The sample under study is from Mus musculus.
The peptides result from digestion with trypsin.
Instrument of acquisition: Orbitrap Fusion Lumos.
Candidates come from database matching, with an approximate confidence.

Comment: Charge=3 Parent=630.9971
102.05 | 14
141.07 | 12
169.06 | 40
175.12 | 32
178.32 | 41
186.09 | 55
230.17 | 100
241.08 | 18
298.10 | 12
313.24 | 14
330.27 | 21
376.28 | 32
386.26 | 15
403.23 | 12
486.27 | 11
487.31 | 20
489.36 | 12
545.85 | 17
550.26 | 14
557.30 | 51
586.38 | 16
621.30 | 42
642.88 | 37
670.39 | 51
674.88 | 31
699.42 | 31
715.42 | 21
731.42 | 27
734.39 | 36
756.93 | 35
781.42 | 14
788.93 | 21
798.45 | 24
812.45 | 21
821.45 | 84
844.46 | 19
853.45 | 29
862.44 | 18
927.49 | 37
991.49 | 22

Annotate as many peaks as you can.
175.12 y1, 403.23 y3, 550.26 y4, 621.30 y5, 734.39 y6, 862.44 y7, 991.49 y8, 674.88 y9 2+, 731.42 y10 2+, 788.93 y11 2+, 853.45 y12 2+, 186.09 b2, 486.27 y4-CH4SO, 557.30 y5-CH4SO, 670.39 y6-CH4SO, 798.45 y7-CH4SO, 927.49 y8-CH4SO, 642.88 y9-CH4SO 2+, 699.42 y10-CH4SO 2+, 756.93 y11-CH4SO 2+, 821.45 y12-CH4SO 2+, 169.06 b2-NH3, 298.10 b3-NH3, 586.38 internal DLK[+229.1629], 715.42 internal EDLK[+229.1629], 102.05 Imm-E, 230.17 cleaved tag

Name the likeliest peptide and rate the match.
- GQEDLK[+229.1629]EQLAM[+15.9949]VER: high

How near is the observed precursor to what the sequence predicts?
Computed m/z 630.9979, giving -1.3 ppm error.

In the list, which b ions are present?
b2.